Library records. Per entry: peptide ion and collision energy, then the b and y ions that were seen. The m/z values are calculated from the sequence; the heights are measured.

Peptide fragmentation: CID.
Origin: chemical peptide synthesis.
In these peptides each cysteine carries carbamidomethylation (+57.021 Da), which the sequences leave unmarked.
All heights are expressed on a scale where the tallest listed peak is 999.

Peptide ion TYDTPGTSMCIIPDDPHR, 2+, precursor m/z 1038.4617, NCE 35
409.231 340 y3
481.193 20 b4
524.258 110 y4
736.337 999 y6
798.369 300 y14++
823.347 10 b8
849.421 440 y7
906.406 40 y16++
954.387 30 b9
962.505 50 y8
1114.418 10 b10
1122.536 80 y9
1227.502 80 b11
1253.577 40 y10
1340.609 390 y11
1498.678 10 y13
1552.666 20 b14
1595.730 100 y14
1667.693 70 b15
1901.804 10 b17

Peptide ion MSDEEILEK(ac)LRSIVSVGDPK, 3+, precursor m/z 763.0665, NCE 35
244.166 280 y2
334.107 40 b3
359.193 40 y3
416.214 50 y4
463.149 70 b4
515.282 30 y5
529.304 260 y10++
585.846 140 y11++
592.192 130 b5
602.314 180 y6
615.800 20 b10++
670.898 360 y12++
693.850 370 b11++
701.383 609 y7
705.276 190 b6
735.420 440 y13++
737.366 280 b12++
791.962 999 y14++
793.908 150 b13++
814.467 160 y8
818.360 130 b7
843.443 180 b14++
848.504 679 y15++
886.959 30 b15++
901.499 500 y9
913.025 500 y16++
936.493 60 b16++
947.403 90 b8
965.004 50 b17++
977.546 260 y17++
1022.517 260 b18++
1035.060 869 y18++
1057.600 10 y10
1071.043 20 b19++
1078.576 809 y19++
1117.508 100 b9
1230.592 110 b10
1340.790 70 y12
1386.693 20 b11
1582.916 20 y14
1586.809 20 b13
1685.878 20 b14

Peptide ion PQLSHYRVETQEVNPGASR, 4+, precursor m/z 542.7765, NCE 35
244.135 310 y5++
262.151 10 y2
301.156 120 y6++
333.188 30 y3
350.690 20 y7++
390.210 100 y4
441.733 20 b7++
447.230 40 b11+++
487.262 589 y5
490.244 290 b12+++
523.267 529 b13+++
555.788 130 b9++
561.281 999 b14+++
594.286 20 y11++
601.305 300 y6
606.312 20 b10++
612.639 40 b16+++
670.341 50 b11++
700.374 10 y7
734.863 589 b12++
784.397 320 b13++
841.418 340 b14++